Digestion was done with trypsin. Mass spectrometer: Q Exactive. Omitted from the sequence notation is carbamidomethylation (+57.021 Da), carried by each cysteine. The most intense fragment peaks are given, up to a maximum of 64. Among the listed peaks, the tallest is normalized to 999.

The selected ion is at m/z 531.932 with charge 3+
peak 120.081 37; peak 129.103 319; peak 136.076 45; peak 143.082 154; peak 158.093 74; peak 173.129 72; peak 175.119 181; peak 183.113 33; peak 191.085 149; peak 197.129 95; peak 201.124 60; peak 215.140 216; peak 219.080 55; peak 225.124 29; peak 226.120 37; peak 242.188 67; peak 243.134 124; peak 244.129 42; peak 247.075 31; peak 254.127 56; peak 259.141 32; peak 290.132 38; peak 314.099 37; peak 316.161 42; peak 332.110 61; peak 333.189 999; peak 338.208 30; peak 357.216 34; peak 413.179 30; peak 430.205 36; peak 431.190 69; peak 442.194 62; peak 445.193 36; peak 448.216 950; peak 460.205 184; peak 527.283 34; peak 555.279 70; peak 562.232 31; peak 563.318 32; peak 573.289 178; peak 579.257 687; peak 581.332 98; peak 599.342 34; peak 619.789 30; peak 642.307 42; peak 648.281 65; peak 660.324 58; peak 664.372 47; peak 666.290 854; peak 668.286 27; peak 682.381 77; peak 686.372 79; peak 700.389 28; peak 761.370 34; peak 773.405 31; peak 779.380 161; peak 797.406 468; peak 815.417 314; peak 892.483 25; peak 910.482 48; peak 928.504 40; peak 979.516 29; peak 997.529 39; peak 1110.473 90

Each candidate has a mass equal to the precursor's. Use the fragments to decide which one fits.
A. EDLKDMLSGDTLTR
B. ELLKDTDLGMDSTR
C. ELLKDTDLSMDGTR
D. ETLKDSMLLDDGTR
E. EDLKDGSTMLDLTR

Answer: C

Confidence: 0.99
Assigned peaks: 158.093: y(1)-NH3, 173.129: internal-LS-CO, 175.119: y(1), 183.113: internal-LS-H2O, 191.085: internal-SM-CO, 201.124: internal-LS, 215.140: a(2), 219.080: internal-SM, 225.124: b(2)-H2O, 242.188: internal-LK, 243.134: b(2), 244.129: internal-KD, 247.075: internal-MD, 259.141: y(2)-NH3, 290.132: y(5)++, 314.099: internal-DTD-H2O, 316.161: y(3)-NH3, 332.110: internal-DTD, 333.189: y(3), 338.208: b(3)-H2O, 357.216: internal-LKD, 430.205: y(4)-H2O, 431.190: y(4)-NH3, 445.193: internal-DTDL, 448.216: y(4), 460.205: internal-KDTD, 562.232: y(5)-NH3, 579.257: y(5), 581.332: b(5)-H2O, 599.342: b(5), 619.789: y(11)++, 648.281: y(6)-H2O, 666.290: y(6), 682.381: b(6)-H2O, 700.389: b(6), 761.370: y(7)-H2O, 779.380: y(7), 797.406: b(7)-H2O, 815.417: b(7), 910.482: b(8)-H2O, 928.504: b(8), 997.529: b(9)-H2O, 1110.473: y(10)